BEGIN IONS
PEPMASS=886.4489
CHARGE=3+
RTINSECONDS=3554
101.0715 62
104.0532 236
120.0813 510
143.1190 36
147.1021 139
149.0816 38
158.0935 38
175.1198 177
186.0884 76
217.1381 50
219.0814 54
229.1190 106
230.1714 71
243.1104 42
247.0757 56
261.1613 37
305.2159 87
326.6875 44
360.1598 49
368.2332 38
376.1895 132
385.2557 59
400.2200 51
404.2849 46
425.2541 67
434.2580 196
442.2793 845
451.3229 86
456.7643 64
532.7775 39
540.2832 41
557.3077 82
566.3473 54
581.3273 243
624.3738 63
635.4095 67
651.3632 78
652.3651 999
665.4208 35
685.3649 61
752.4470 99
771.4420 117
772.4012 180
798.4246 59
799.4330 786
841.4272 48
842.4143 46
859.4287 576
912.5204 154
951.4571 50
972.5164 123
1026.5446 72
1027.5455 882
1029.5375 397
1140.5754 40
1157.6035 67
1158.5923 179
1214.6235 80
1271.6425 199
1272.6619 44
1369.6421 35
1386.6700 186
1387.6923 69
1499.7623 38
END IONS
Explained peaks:
b3: 652.3651
b6: 1027.5455
y4: 442.2793
b4: 799.4330
y8: 859.4287
Imm-F: 120.0813
y10: 1029.5375
b2: 581.3273
Imm-M: 104.0532
b1: 434.2580
y7: 772.4012
b7: 1158.5923
y1: 175.1198
b5: 912.5204
int(FLD): 376.1895
y9: 972.5164
a4: 771.4420
int(LD): 229.1190
whole tag: 305.2159
y5: 557.3077
y12: 1214.6235
int(GQ): 186.0884
y4-NH3: 425.2541
y11: 1157.6035
a3: 624.3738
Imm-Q: 101.0715
y6: 685.3649
y3: 385.2557
int(DM): 247.0757
int(DM-CO): 219.0814
int(LDM): 360.1598
y8-H2O: 841.4272
y8-NH3: 842.4143
int(GGQ): 243.1104
y5-NH3: 540.2832
b7-H2O: 1140.5754
y15: 1499.7623
y1-NH3: 158.0935
y3-NH3: 368.2332
int(FL): 261.1613
y14-NH3: 1369.6421
Peptide: [TMTpro]-EFAFLDMLDGGQGISSQDGPLR (very high)
Mods: a TMTpro tag on the N-terminus
Calculated monoisotopic mass: 2656.3128 Da
Precursor error: +4.6 ppm
Matched intensity: 83%
Backbone bonds with an ion: 18 of 21
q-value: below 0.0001
Protein: Gasdermin-E (Gsdme, Q9Z2D3)
Species: Mus musculus
Measured neutral mass: 2656.325 Da

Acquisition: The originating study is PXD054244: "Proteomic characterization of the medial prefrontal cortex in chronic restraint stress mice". This one is from Mus musculus. Recorded for this sample: material: medial prefrontal cortex. Digestion: trypsin. The peptides were measured on Orbitrap Fusion Lumos.